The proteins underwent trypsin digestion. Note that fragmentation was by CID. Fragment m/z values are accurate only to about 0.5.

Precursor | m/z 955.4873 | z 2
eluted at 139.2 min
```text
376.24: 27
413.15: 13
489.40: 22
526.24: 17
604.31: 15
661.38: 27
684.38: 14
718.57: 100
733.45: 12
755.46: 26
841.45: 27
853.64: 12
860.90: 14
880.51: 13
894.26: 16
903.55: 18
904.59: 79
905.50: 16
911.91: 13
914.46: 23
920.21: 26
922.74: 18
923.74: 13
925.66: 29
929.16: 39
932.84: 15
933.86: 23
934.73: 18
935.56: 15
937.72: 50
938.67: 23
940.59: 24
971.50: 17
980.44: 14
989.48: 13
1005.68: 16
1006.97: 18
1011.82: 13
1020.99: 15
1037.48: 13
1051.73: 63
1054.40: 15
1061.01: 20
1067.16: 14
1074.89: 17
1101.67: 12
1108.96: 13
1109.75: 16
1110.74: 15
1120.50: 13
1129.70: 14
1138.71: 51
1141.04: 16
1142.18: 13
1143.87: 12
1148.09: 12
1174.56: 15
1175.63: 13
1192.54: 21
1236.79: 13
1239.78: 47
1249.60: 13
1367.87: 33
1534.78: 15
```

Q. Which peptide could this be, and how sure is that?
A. QDWLQTSFWGGDLK[TMT6plex]
Chance of being right: 99%
Competing matches: -

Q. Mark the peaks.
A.
376.24 y1
413.15 b3-17
489.40 y2
526.24 b4-17
604.31 y3
661.38 y4
718.57 y5
755.46 b6-17
841.45 b7-18
904.59 y6
905.50 y6 iso1
989.48 b8-17
1051.73 y7
1138.71 y8
1174.56 b9-18
1192.54 b9
1239.78 y9
1249.60 b10
1367.87 y10
1534.78 b13

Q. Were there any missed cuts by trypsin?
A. None present.